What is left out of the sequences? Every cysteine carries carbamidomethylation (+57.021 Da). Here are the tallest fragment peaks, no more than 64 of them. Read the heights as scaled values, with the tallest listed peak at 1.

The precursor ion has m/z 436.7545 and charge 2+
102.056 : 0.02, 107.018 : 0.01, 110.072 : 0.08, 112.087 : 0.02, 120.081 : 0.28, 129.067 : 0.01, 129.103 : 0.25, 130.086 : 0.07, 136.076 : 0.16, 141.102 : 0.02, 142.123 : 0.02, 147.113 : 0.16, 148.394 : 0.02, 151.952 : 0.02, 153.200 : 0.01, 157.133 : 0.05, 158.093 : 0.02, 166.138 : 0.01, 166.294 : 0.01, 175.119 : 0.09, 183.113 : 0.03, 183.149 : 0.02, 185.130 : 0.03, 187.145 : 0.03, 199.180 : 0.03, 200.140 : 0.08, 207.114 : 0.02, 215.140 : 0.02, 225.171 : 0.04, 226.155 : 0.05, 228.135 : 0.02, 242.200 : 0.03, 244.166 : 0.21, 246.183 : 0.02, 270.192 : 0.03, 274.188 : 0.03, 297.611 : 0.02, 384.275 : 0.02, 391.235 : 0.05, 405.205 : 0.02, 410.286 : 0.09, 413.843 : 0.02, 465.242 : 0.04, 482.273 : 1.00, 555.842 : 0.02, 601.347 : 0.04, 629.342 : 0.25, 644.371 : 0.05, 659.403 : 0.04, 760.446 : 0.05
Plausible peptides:
* RIPDFPK, 0.95
Formula: C41H65N11O10 | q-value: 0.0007 | Protein match: Adenine phosphoribosyltransferase (apt, S6A8R2) | Protein positions: 12-18 | Neutral mass: 871.494 Da | Order not fixed by the main ion series: R1-I2, P3-D4
Peak annotations: 112.09 (immonium R-17); 120.08 (immonium F); 129.10 (y1-18); 130.09 (y1-17); 147.11 (y1); 226.16 (y2-18); 242.20 (a2); 244.17 (y2); 270.19 (b2); 391.24 (y3); 465.24 (b4-17); 482.27 (b4); 601.35 (a5); 629.34 (b5)

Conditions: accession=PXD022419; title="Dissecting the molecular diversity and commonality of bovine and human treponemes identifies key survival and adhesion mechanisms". Peptides were generated by digestion with trypsin. The spectra were recorded on Q Exactive.